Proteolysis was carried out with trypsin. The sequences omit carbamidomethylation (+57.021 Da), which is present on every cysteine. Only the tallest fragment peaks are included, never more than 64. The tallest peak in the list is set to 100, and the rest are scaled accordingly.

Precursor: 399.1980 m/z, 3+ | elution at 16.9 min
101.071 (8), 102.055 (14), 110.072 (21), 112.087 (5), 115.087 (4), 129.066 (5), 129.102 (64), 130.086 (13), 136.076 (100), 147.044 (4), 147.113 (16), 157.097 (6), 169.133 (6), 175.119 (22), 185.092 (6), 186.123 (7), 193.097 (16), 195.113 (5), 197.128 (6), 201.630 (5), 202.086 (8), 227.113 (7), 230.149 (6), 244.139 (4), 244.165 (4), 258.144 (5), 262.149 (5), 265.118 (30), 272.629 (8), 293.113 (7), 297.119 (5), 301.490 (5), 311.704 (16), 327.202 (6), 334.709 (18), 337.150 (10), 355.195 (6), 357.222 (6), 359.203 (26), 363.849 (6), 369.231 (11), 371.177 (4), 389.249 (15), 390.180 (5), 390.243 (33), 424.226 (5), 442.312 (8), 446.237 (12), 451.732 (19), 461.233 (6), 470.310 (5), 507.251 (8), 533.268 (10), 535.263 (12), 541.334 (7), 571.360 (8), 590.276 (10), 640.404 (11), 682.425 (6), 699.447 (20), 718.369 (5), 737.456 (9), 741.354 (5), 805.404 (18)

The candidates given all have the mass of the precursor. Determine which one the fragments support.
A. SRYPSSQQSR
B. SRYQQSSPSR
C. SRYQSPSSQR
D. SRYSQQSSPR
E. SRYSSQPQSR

B, i.e. SRYQQSSPSR. b and y ions that find a matching peak: 3 for A, 7 for B, 3 for C, 4 for D and 3 for E.

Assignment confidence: 0.99
Fragment matches: imm. Q = 101.071 | imm. R-NH3 = 112.087 | imm. Y = 136.076 | y1 = 175.119 | b2-NH3 = 227.113 | b2 = 244.139 | y2 = 262.149 | y3 = 359.203 | b3-NH3 = 390.180 | y4 = 446.237 | y5 = 533.268 | b4 = 535.263